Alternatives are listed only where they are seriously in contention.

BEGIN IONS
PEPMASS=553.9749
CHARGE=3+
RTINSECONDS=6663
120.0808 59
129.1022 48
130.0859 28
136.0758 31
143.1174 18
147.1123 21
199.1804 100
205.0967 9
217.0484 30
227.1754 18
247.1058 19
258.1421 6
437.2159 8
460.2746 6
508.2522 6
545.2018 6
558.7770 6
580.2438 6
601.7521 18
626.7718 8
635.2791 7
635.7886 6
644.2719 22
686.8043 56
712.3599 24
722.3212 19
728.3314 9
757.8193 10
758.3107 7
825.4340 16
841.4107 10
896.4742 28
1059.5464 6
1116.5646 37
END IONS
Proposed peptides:
- LIFGIGYALHDAIEK, 0.99
Calculated mass: 1658.9032 Da
Precursor mass error: -0.2 ppm
Matched intensity: 64%
Cleavages seen: 8 of 14
Protein match: BMP family protein (lpp, Q4U3W7)
Species: Streptococcus mutans
Measured neutral mass: 1658.903 Da
Matched peaks:
199.1804 a2
120.0808 F immonium
129.1022 y1-H2O
1116.5646 y10
136.0758 Y immonium
896.4742 y8
130.0859 y1-NH3
712.3599 y6
147.1123 y1
227.1754 b2
825.4340 y7
205.0967 FG internal
437.2159 ALHD internal
258.1421 y2-H2O
460.2746 y4
1059.5464 y9
558.7770 y10^2

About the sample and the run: The sample was taken from Streptococcus mutans serotype C. Recorded for this sample: material: cytoplasmic membrane; medium: Terleckyj defined medium; genotype: srtA deletion. Proteins were proteolysed with trypsin. Spectra from Q Exactive HF.